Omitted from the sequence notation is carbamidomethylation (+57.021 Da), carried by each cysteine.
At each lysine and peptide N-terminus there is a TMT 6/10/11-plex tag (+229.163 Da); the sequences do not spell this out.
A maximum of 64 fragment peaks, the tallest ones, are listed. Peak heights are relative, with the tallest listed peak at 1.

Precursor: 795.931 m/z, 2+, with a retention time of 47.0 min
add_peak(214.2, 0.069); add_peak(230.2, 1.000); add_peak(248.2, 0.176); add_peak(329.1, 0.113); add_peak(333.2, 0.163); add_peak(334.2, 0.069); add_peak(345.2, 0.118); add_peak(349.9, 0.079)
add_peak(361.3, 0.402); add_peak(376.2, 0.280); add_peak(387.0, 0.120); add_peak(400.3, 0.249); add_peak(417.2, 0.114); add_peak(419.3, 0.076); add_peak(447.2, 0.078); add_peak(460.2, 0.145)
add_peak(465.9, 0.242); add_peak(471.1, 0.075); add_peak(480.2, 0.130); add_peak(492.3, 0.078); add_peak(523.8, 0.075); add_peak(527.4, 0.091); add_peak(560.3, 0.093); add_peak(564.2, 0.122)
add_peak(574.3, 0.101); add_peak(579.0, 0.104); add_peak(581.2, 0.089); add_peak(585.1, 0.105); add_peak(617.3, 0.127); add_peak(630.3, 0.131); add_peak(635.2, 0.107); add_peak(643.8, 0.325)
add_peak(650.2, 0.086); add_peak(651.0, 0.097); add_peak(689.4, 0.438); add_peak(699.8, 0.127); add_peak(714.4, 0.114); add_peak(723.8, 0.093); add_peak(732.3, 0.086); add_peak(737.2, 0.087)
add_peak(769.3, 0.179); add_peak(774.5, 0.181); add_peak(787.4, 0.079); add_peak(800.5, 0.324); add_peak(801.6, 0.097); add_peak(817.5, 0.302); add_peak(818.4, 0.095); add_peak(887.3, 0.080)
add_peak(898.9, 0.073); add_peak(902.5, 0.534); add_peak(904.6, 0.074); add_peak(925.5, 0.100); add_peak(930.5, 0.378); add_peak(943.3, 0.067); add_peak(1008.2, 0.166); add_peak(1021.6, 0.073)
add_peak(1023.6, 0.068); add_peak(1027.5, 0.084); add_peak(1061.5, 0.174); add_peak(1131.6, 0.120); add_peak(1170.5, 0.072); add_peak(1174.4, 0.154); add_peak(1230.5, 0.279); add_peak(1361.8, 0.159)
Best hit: MVNDQLMLLER, 0.99
Modifications: only the fixed ones; Molecular formula: C65[13C]4H120N17[15N]O20S2; Theoretical neutral mass: 1589.8472 Da; From protein: Aminopeptidase NAALADL1 (Naaladl1, Q7M758); Location: 659-669; Protein's organism: Mus musculus; Measured neutral mass: 1589.847 Da
Labelled peaks:
- 902.5: y7
- 689.4: b4
- 361.3: b1
- 930.5: b6
- 817.5: b5
- 1230.5: y10
- 400.3: y3-NH3
- 774.5: y6
- 1061.5: b7
- 333.2: a1
- 1174.4: b8
- 460.2: b2
- 1131.6: y9
- 417.2: y3
- 574.3: b3
- 818.4: b5 M+1

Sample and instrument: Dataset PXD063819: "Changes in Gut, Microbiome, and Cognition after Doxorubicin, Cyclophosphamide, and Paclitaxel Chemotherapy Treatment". The analysed material came from Mus musculus. The protease here was trypsin. Note that the instrument was Orbitrap Eclipse. Fragment tolerance: 0.5 m/z.